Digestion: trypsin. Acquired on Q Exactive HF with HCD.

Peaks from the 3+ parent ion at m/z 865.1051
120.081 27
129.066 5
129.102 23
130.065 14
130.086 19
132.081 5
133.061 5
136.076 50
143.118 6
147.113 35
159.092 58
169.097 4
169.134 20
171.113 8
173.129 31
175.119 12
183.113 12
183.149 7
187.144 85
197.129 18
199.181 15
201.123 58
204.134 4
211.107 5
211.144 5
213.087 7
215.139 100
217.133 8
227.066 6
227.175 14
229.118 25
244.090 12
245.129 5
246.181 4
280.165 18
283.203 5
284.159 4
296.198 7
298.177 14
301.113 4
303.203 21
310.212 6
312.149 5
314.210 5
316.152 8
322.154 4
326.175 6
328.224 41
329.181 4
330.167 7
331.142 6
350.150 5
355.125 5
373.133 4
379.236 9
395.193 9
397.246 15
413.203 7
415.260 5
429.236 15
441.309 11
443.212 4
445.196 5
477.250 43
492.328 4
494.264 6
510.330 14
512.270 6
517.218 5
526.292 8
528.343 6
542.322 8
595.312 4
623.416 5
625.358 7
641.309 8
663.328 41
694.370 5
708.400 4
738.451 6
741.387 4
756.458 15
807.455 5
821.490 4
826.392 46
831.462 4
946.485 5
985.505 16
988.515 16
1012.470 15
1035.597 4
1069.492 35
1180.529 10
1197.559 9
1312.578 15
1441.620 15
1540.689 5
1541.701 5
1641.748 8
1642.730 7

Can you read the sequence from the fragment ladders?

Neutral precursor mass: 2592.293 Da, from m/z 865.1051 at charge 3+.

The y ions, taken from the C-terminus, build up from water plus a proton (19.018):
y1 147.113: +128.095 = K
y2 246.181: +99.068 = V
y3 303.203: +57.022 = G
y 477.250: +174.047 = a gap consistent with S + S
y 663.328: +186.078 = W
y 826.392: +163.064 = Y
y 1012.470: +186.078 = W
y 1069.492: +57.022 = G
y 1197.559: +128.067 = Q
y 1312.578: +115.019 = D
y 1441.620: +129.042 = E
y 1540.689: +99.069 = V
y 1641.748: +101.059 = T
MH+ minus the last y ion: 951.55 = an unresolved gap

The b series is read from the N-terminus and starts from a proton (1.007):
b2 215.139: +214.132 = a gap consistent with L/I + T
b3 328.224: +113.085 = L/I
b4 441.309: +113.085 = L/I
b5 528.343: +87.034 = S
b7 756.458: +228.115 = a gap consistent with D + L/I, or E + V

From b 756.458, y 1641.748 and the neutral mass: 196.10 = a gap consistent with P + V

Reading, N- to C-terminus: {214.132}LLS{228.115}{196.10}TVEDQGWYW{174.047}GVK (unresolved stretches are given as masses). Leu and Ile weigh the same, so both are written L.

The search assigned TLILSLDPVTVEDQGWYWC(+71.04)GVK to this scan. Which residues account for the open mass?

TL accounts for the 214.132 gap (calc. 214.132).
LD accounts for the 228.115 gap (calc. 228.111).
PV accounts for the 196.10 gap (calc. 196.121).
C(+71.04) accounts for the 174.047 gap (calc. 174.046).
Its calculated mass is 2592.293 Da, and the precursor gives 2592.293.

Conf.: 0.90
Peak annotations: y1-H2O+ 129.102, y1-NH3+ 130.086, Y immonium 136.076, y1+ 147.113, W immonium 159.092, int. LS-CO 173.129, int. LS-H2O 183.113, a2+ 187.144, b2-H2O+ 197.129, int. LI-CO 199.181, int. LS 201.123, int. DP 213.087, b2+ 215.139, int. LI 227.175, int. LD 229.118, y2+ 246.181, int. PVT-H2O 280.165, int. ILS-H2O 296.198, int. PVT 298.177, int. DQG 301.113, y3+ 303.203, b3-H2O+ 310.212, int. ILS 314.210, int. SLD 316.152, int. WY-CO 322.154, b3+ 328.224, int. TVE 330.167, int. C(+71.04)GV 331.142, int. WY 350.150, int. EDQ-H2O 355.125, int. EDQ 373.133, int. PVTV 397.246, int. SLDP 413.203, int. LSLD 429.236, b4+ 441.309, int. TVED 445.196, y4+ 477.250, b5-H2O+ 510.330, b5+ 528.343, b6-H2O+ 623.416, y5+ 663.328, b7+ 756.458, y6+ 826.392, y7+ 1012.470, y8+ 1069.492, y9-NH3+ 1180.529, y9+ 1197.559, y10+ 1312.578, y11+ 1441.620, y12+ 1540.689, y12+ M+1 1541.701, y13+ 1641.748